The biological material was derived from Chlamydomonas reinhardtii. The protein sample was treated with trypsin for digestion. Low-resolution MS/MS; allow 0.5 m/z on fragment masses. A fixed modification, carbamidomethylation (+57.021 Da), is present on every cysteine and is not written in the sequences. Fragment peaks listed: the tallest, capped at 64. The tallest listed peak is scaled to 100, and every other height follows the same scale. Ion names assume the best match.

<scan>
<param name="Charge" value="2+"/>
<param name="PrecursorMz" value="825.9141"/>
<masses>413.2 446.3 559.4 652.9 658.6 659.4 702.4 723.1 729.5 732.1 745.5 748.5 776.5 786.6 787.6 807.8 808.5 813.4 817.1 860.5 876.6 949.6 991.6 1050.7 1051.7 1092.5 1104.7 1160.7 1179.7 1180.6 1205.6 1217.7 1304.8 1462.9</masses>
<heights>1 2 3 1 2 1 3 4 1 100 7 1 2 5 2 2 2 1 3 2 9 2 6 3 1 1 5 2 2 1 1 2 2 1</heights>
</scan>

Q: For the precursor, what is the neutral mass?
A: It is 1649.814 Da, since (m/z − 1.00728) × 2 gives that value.

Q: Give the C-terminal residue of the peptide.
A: R, arginine.

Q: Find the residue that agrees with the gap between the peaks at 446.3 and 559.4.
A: Subtraction gives 113.1, which matches the residue mass of leucine or isoleucine (L/I) (113.1).

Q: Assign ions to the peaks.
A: {"y4": 446.3, "y5": 559.4, "y6": 658.6, "y7": 729.5, "y8": 786.6, "y9": 949.6, "y10": 1050.7, "y11": 1179.7, "y14++": 732.1, "b7": 702.4, "b12": 1205.6, "y14-H2O++": 723.1, "parent-H2O++": 817.1, "y6 M+1": 659.4, "y8 M+1": 787.6, "y10 M+1": 1051.7, "y11 M+1": 1180.6}

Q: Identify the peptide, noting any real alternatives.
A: STPGEETYGAVLSALR
Confidence in the match: confident
Other candidates: none

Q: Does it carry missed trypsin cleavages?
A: It has none.

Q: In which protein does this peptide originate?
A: NADP-dependent oxidoreductase domain-containing protein (CHLRE_16g692800v5, A8JBH9), residues 23 to 38.

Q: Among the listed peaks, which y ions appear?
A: y4, y5, y6, y7, y8, y9, y10, y11 and y14.

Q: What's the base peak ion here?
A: m/z 732.1 is y14++: the last 14 residues (PGEETYGAVLSALR), charge 2+.